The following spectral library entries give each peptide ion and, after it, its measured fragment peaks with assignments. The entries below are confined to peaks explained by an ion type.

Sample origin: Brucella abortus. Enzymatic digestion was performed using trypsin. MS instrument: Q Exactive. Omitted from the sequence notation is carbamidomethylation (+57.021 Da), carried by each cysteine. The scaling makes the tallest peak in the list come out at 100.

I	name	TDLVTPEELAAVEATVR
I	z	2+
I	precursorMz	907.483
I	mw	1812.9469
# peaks
pic 1284.6820 / 100 = y12
pic 330.1664 / 40 = b3
pic 1385.7300 / 34 = y13
pic 217.0822 / 15 = b2
pic 816.4576 / 14 = y8
pic 745.4214 / 11 = y7
pic 929.5439 / 11 = y9
pic 1058.5862 / 8 = y10
pic 575.3141 / 8 = y5
pic 429.2349 / 8 = b4
pic 201.1238 / 7 = internal-VT
pic 530.2869 / 6 = b5
pic 1484.7936 / 6 = y14
pic 446.2729 / 6 = y4
pic 356.1465 / 5 = internal-PEE
pic 314.2090 / 5 = internal-LVT
pic 1187.6300 / 5 = y11
pic 401.2406 / 5 = a4
pic 512.2723 / 5 = b5-H2O
pic 674.3803 / 5 = y6
pic 227.1027 / 5 = internal-PE
pic 642.8432 / 4 = y12++
pic 302.1713 / 4 = a3
pic 213.1606 / 3 = internal-LV
pic 175.1191 / 3 = y1
pic 185.1646 / 3 = internal-LV-CO
pic 693.3621 / 3 = y13++
pic 469.2271 / 3 = internal-PEEL
pic 199.1087 / 2 = internal-TP
Conf.: confident